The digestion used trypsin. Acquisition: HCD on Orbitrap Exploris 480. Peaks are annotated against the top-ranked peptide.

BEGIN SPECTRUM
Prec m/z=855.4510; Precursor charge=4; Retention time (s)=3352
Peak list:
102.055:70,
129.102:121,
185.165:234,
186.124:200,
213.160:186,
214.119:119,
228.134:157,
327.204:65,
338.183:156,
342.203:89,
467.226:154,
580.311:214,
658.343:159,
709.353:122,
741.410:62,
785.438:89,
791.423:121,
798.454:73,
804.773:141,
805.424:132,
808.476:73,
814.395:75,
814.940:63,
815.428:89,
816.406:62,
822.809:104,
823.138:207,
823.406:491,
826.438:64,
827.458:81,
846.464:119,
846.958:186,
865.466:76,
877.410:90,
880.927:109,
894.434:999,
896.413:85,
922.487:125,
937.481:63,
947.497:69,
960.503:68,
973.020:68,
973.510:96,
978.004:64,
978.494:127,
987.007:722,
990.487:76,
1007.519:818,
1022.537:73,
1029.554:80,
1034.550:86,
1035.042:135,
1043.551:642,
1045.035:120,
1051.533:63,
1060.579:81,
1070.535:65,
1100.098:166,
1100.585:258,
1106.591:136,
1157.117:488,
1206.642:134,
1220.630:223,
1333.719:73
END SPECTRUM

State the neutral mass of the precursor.
3417.775 Da. Working: subtract the proton mass 1.00728 from the m/z, then multiply by 4.

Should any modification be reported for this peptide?
No, nothing to report.

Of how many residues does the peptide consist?
29 residues.

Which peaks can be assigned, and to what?
m/z 338.18: y2
m/z 467.23: y3
m/z 580.31: y4
m/z 709.35: y5
m/z 823.41: y6
m/z 894.43: y7
m/z 1007.52: y8
m/z 1106.59: y9
m/z 1220.63: y10
m/z 1333.72: y11
m/z 213.16: b2
m/z 342.20: b3
m/z 1043.55: b9
m/z 814.94: b14^2
m/z 865.47: b15^2
m/z 922.49: b16^2
m/z 987.01: b17^2
m/z 658.34: b17^3
m/z 1100.10: b19^2
m/z 1157.12: b20^2
m/z 1206.64: b21^2
m/z 804.77: b21^3
m/z 877.41: y7-NH3
m/z 990.49: y8-NH3
m/z 978.00: b17-H2O^2
m/z 978.49: b17-NH3^2
m/z 1034.55: b18-H2O^2
m/z 1035.04: b18-NH3^2
m/z 185.17: a2
m/z 186.12: internal VN-CO
m/z 214.12: internal VN
m/z 228.13: internal LN
m/z 327.20: internal LNV
m/z 102.06: E immonium

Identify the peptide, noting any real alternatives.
{"VIEVSERTEKVNMLTNEILNVIANELERY": "90%"}